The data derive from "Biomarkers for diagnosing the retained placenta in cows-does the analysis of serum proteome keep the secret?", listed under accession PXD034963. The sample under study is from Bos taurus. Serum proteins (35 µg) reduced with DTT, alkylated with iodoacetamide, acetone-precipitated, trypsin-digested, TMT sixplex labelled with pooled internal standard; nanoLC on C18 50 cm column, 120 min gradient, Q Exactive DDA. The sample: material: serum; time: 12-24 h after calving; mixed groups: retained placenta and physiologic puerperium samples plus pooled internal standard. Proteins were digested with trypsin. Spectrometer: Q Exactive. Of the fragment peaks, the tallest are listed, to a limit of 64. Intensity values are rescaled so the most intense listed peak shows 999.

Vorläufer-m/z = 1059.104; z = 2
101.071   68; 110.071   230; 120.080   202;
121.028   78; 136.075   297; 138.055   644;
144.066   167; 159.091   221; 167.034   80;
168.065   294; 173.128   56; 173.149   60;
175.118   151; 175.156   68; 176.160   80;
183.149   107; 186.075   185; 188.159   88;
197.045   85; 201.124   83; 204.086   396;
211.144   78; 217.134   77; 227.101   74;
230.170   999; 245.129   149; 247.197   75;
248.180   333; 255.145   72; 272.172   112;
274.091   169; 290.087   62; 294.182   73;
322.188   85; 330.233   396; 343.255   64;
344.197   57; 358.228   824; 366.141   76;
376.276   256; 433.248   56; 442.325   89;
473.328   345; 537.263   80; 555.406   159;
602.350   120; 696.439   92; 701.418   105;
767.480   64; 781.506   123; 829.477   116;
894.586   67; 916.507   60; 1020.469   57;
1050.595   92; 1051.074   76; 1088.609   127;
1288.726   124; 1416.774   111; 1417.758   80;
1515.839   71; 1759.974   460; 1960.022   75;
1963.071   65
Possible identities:
1) [+229.1629]-QPFVQSLSSFAPITLPR [near certain, 99%]
Mods: a TMT 6/10/11-plex tag on the N-terminus
Elemental formula: C96[13C]4H158N23[15N]O26
Explained intensity: 42%
Bond coverage: 10 of 16
Observed mass: 2116.193 Da
Order not shown by the fragments: P2-F3, S8-F10, P12-L15
Peak annotations:
mz,ion
101.071,imm. Q
120.080,imm. F
175.118,y1
230.170,intact tag
255.145,y2-NH3
272.172,y2
330.233,a1
344.197,int(PFV)
358.228,b1
602.350,b3
696.439,y6
701.418,b4
767.480,y7
829.477,b5
916.507,b6
1050.595,prec-NH3^2
1088.609,y10
1288.726,y12
1416.774,y13
1515.839,y14
1759.974,y16